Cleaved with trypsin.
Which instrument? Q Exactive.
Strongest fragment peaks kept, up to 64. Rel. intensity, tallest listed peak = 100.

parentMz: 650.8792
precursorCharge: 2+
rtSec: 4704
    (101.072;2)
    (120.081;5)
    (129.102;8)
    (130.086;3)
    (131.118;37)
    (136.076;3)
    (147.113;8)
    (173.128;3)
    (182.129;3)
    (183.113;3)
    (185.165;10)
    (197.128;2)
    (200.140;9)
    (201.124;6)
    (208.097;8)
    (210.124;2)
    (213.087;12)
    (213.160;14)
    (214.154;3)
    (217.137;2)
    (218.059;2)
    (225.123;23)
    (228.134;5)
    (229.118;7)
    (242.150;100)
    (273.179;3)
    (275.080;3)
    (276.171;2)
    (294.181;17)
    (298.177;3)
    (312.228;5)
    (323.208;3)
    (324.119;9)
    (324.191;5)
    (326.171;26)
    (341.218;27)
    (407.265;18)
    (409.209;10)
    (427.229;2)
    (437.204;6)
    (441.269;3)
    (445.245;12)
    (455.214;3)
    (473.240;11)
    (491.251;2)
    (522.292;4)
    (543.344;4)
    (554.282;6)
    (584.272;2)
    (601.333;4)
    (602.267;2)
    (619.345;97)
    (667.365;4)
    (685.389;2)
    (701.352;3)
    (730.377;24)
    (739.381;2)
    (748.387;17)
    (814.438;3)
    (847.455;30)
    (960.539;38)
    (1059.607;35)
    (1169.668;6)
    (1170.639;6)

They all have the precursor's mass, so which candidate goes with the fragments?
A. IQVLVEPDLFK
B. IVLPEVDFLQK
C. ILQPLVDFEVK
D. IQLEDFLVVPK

A, that is, IQVLVEPDLFK.

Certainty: 99%
Annotation: {"immonium Q": 101.072, "immonium F": 120.081, "y1-H2O": 129.102, "y1-NH3": 130.086, "y1": 147.113, "int(VL-CO)": 185.165, "int(QV-CO)": 200.140, "int(VE-CO)": 201.124, "int(PD)": 213.087, "int(VL)": 213.160, "a2": 214.154, "b2-NH3": 225.123, "int(QV)": 228.134, "int(VE)": 229.118, "b2": 242.150, "y2-H2O": 276.171, "y2": 294.181, "int(VLV)": 312.228, "b3-H2O": 323.208, "b3-NH3": 324.191, "int(VEP)": 326.171, "b3": 341.218, "y3": 407.265, "int(VLVE)": 441.269, "int(EPDL)": 455.214, "int(PDLF)": 473.240, "y4": 522.292, "y5-H2O": 601.333, "y5": 619.345, "y6-H2O": 730.377, "y6": 748.387, "y7": 847.455, "y8": 960.539, "y9": 1059.607, "y10-NH3": 1170.639}